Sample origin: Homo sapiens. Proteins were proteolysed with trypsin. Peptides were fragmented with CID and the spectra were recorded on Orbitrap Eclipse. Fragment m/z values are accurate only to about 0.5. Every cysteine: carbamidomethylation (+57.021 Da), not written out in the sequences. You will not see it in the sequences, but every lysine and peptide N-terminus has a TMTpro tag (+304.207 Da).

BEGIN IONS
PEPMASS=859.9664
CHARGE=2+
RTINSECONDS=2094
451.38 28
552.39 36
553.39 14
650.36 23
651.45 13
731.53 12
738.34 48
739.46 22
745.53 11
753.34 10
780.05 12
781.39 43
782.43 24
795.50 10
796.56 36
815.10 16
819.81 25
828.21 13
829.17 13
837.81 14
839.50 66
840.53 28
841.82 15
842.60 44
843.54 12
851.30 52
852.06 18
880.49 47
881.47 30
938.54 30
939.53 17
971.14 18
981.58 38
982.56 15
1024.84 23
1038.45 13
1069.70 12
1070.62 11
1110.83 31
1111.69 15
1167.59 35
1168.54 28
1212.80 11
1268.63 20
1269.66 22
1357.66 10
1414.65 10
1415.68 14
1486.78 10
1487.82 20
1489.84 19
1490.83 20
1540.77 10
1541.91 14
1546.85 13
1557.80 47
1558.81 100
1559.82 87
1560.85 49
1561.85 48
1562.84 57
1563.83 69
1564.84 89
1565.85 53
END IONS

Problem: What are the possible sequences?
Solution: GSSNMVTGETK, confident, 99%

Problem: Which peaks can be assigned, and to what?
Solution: 451.38 y1 | 552.39 y2 | 553.39 y2 isotope | 650.36 b4 | 651.45 b4 isotope | 738.34 y4 | 739.46 y4 isotope | 781.39 b5 | 782.43 b5 isotope | 839.50 y5 | 840.53 y5 isotope | 851.30 p-H2O²⁺ | 880.49 b6 | 881.47 b6 isotope | 938.54 y6 | 939.53 y6 isotope | 981.58 b7 | 982.56 b7 isotope | 1038.45 b8 | 1069.70 y7 | 1167.59 b9 | 1168.54 b9 isotope | 1268.63 b10 | 1357.66 y10

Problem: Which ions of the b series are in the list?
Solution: b4, b5, b6, b7, b8, b9 and b10.

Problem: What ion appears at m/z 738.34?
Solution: m/z: 738.34 | Ion: y4 | Description: the last 4 residues (GETK), charge 1+